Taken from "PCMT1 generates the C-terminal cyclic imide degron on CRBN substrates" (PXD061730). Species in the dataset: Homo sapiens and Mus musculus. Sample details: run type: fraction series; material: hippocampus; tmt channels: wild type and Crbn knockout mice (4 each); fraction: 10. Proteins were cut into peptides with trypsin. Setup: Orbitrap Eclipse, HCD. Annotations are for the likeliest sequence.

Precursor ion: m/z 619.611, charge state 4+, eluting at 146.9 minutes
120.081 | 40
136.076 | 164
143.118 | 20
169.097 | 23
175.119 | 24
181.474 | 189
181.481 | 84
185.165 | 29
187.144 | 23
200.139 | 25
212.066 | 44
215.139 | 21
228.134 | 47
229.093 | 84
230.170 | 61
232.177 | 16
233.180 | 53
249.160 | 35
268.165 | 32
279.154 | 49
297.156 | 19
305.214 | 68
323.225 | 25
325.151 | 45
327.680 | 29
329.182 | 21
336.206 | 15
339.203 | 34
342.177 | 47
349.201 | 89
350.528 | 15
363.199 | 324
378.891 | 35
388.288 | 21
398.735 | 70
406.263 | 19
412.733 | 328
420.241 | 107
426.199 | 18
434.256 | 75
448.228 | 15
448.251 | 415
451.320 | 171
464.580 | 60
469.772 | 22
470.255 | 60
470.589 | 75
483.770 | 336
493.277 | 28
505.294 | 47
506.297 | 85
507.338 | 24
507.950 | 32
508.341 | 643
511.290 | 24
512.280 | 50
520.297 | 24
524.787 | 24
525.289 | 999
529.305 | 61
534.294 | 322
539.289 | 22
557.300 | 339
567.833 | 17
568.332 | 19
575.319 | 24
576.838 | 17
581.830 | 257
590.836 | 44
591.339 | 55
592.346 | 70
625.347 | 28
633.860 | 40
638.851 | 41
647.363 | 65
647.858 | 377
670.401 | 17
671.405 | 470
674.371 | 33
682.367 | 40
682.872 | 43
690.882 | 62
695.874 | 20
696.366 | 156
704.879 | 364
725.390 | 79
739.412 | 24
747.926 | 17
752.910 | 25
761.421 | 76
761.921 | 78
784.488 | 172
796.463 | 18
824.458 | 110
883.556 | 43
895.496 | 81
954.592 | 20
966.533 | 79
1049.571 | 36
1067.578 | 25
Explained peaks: 451.320 y1 | 508.341 y2 | 671.405 y3 | 336.206 y3 2+ | 784.488 y4 | 883.556 y5 | 954.592 y6 | 420.241 b1 | 557.300 b2 | 279.154 b2 2+ | 327.680 b3 2+ | 725.390 b4 | 363.199 b4 2+ | 824.458 b5 | 412.733 b5 2+ | 895.496 b6 | 448.251 b6 2+ | 966.533 b7 | 483.770 b7 2+ | 1067.578 b8 | 534.294 b8 2+ | 590.836 b9 2+ | 647.858 b10 2+ | 704.879 b11 2+ | 761.421 b12 2+ | 539.289 b2-H2O | 1049.571 b8-H2O | 525.289 b8-H2O 2+ | 581.830 b9-H2O 2+ | 638.851 b10-H2O 2+ | 695.874 b11-H2O 2+ | 696.366 b11-NH3 2+ | 752.910 b12-NH3 2+ | 529.305 a2 | 796.463 a5 | 169.097 PA internal | 187.144 TL-CO internal | 200.139 LN-CO internal | 215.139 TL internal | 228.134 LN internal | 229.093 NN internal | 268.165 PAV internal | 329.182 TLN internal | 339.203 PAVA internal | 342.177 LNN internal | 511.290 PAVAAT internal | 136.076 immonium Y | 305.214 whole tag | 591.339 b9 2+ 13C | 761.921 b12 2+ 13C
Candidate: (tmtpro)-DHPAVAATLNNLAVLYGK(tmtpro)
Est. probability: 99%
Formula: C100[13C]14H185N25[15N]4O31; Calculated monoisotopic mass: 2474.4142 Da; Cleavages seen: 17 of 17; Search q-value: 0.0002; Residues the ladder does not order: none